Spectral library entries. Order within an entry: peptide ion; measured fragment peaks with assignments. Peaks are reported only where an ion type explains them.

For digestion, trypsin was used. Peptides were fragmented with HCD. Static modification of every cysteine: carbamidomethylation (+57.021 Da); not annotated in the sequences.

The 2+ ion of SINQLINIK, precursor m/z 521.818
129.1024/20 <y1-H2O>, 130.0867/9 <y1-NH3>, 147.1130/20 <y1>, 173.1287/100 <a2>, 200.1406/7 <int(IN-CO)>,
201.1232/16 <b2>, 228.1359/9 <int(IN)>, 243.1093/11 <int(NQ)>, 260.1982/8 <y2>, 341.2206/4 <int(LIN)>,
356.1950/10 <int(INQ)>, 374.2407/15 <y3>, 487.3259/15 <y4>, 600.4117/12 <y5>, 728.4714/7 <y6>,
825.4882/7 <y7-NH3>, 842.5109/30 <y7>
How sure: 0.99

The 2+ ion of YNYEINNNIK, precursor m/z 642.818
136.0759/100 <imm(Y)>, 147.1131/18 <y1>, 229.0930/6 <int(NN)>, 250.1192/33 <a2>, 261.0874/11 <b2-NH3>,
265.1189/5 <int(YE-CO)>, 278.1147/30 <b2>, 293.1144/7 <int(YE)>, 602.3277/14 <y5>, 715.4139/16 <y6>,
844.4575/12 <y7>
How sure: 0.99

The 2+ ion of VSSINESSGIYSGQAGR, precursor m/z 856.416
187.1085/18 <b2>, 244.0929/15 <int(NE)>, 256.1295/61 <b3-H2O>, 402.1977/20 <int(SSIN)>, 488.2630/15 <y5>,
575.2886/35 <y6>, 738.3558/71 <y7>, 851.4379/14 <y8>, 908.4621/45 <y9>, 995.4835/52 <y10>,
1082.5195/100 <y11>, 1211.5635/47 <y12>, 1325.6123/80 <y13>
How sure: 0.99